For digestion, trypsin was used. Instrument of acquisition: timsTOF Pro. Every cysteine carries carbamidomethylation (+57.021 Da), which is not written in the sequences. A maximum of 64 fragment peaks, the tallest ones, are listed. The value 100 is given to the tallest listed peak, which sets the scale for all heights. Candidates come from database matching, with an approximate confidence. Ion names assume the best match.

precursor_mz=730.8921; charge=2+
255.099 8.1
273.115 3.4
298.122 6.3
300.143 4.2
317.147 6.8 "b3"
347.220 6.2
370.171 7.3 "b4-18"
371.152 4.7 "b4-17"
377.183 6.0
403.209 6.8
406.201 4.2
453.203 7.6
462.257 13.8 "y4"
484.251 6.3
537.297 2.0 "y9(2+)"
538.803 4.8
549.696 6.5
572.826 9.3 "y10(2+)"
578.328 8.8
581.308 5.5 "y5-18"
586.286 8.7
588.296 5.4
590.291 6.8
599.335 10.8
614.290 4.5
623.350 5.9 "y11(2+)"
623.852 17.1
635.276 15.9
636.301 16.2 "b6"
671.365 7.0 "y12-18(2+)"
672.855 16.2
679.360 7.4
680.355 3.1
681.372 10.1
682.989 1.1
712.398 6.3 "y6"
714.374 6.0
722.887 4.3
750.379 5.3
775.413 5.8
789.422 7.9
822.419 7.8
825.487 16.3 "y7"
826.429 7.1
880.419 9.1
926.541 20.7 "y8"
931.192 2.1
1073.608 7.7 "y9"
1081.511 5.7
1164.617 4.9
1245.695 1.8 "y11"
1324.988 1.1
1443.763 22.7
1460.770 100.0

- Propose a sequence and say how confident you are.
  1) TNTAFTLLHDVTK [near certain]

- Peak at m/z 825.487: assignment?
  The signal at m/z 825.487 corresponds to y7, namely the last 7 residues (LLHDVTK), charge 1+.

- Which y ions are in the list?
  y4, y6, y7, y8, y9, y10 and y11.

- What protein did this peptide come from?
  dTTP/UTP pyrophosphatase (Fjoh_2955, A5FFP4), residues 118 to 130.

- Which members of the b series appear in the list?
  b3 and b6.